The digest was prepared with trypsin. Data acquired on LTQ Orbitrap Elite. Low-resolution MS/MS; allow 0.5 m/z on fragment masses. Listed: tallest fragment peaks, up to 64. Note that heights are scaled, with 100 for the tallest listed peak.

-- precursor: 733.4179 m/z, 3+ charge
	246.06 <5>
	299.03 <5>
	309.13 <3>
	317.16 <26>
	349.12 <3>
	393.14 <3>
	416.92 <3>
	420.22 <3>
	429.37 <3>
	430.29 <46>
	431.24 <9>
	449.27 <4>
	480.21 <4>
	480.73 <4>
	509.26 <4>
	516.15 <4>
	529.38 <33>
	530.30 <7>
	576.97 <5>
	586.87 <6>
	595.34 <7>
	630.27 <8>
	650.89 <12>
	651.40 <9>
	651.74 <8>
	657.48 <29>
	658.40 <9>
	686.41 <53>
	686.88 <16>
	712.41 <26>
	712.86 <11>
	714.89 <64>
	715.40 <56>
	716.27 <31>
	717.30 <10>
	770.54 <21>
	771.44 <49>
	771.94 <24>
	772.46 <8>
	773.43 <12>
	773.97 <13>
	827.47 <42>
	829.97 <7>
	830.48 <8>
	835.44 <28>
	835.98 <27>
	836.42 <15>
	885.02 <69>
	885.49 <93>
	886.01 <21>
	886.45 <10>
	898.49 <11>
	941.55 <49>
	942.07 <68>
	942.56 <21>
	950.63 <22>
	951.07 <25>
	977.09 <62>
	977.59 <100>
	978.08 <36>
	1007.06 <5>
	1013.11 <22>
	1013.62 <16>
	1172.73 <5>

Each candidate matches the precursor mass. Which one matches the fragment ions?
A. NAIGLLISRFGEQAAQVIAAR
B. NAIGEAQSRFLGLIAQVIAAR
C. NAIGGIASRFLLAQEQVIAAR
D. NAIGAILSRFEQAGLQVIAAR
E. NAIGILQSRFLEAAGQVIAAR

Choice D (NAIGAILSRFEQAGLQVIAAR).

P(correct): 99%
Identified fragments: y2+ at 246.06; y3+ at 317.16; y4+ at 430.29; y4+ 13C at 431.24; y14+++ at 516.15; y5+ at 529.38; y5+ 13C at 530.30; b11++ at 586.87; b12++ at 650.89; y6+ at 657.48; y6+ 13C at 658.40; b13++ at 686.41; a8+ at 712.41; b14++ at 714.89; y7+ at 770.54; b15++ at 771.44; y14++ at 773.43; y8+ at 827.47; y15++ at 829.97; b16++ at 835.44; b17++ at 885.49; y9+ at 898.49; b18++ at 941.55; y18++ at 950.63; b19++ at 977.09; y19++ at 1007.06; b11+ at 1172.73